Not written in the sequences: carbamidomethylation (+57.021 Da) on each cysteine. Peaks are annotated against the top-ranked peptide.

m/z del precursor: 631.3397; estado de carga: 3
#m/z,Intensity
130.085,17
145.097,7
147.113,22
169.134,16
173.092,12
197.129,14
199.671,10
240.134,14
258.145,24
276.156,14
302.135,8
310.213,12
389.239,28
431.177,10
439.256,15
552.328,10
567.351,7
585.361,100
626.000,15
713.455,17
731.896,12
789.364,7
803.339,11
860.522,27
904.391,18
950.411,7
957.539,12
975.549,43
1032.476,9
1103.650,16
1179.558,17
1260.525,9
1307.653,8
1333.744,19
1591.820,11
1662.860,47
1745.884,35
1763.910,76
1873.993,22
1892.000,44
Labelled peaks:
m/z 130.09: y1-NH3
m/z 145.10: int(TA-CO)
m/z 147.11: y1
m/z 169.13: int(PV-CO)
m/z 173.09: int(TA)
m/z 197.13: int(PV)
m/z 258.15: y2-H2O
m/z 276.16: y2
m/z 302.14: int(TAE)
m/z 310.21: int(PVL)
m/z 389.24: y3
m/z 431.18: int(TAEE)
m/z 439.26: int(PVLE)
m/z 552.33: y9 2+
m/z 567.35: y5-H2O
m/z 585.36: y5
m/z 713.46: y6
m/z 731.90: y12 2+
m/z 789.36: b7
m/z 860.52: y7
m/z 957.54: y8-H2O
m/z 975.55: y8
m/z 1032.48: b9
m/z 1103.65: y9
m/z 1179.56: b10
m/z 1307.65: b11
m/z 1333.74: y11
m/z 1591.82: y13
m/z 1662.86: y14
m/z 1745.88: b15
m/z 1763.91: y15
m/z 1892.00: precursor
Top hit: KTAEETEKDFKPVLEK
Conf.: 99%
Mods: none
Formula: C84H138N20O29
Monoisotopic mass: 1890.9939 Da
Matched intensity: 87%
Precursor neutral mass: 1890.997 Da
Order not fixed by the main ion series: T6-E7, P12-V13

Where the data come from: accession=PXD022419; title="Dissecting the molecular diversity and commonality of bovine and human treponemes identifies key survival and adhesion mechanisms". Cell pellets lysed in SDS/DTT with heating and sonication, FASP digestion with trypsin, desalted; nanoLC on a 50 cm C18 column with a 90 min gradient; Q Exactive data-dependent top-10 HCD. Recorded for this sample: organism: Treponema phagedenis; material: cell pellet. Protease used: trypsin. Mass spectrometer: Q Exactive.